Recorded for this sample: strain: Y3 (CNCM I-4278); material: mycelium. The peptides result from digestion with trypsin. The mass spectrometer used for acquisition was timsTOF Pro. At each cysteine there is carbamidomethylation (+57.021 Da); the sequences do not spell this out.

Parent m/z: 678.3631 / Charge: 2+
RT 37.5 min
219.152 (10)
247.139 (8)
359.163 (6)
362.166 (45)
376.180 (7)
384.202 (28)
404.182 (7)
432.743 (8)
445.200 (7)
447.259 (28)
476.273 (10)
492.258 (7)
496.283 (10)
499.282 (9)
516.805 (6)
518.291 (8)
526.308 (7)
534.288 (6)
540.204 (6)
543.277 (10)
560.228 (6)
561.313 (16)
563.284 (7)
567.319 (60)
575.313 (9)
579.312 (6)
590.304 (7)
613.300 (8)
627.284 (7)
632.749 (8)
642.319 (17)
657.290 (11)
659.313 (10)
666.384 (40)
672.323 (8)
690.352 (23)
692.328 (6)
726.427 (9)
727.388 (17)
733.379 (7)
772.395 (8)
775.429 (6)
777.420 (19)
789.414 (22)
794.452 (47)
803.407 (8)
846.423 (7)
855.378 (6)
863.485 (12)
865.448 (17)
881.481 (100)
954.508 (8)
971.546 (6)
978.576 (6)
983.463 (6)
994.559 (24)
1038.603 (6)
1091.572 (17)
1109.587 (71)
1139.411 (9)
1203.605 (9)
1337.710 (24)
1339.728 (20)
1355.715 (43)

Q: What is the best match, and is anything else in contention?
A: FVDLSQVAILGGH - 99%

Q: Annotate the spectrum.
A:
219.152  a2
247.139  b2
362.166  b3
496.283  y5
567.319  y6
666.384  y7
672.323  b6-H2O
690.352  b6
772.395  b7-NH3
777.420  y8-NH3
789.414  b7
794.452  y8
863.485  y9-H2O
881.481  y9
994.559  y10
1091.572  y11-H2O
1109.587  y11
1355.715  p

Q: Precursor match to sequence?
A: Compared with the calculated m/z (678.3695), the error amounts to -9.5 ppm.

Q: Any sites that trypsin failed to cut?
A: Zero missed sites.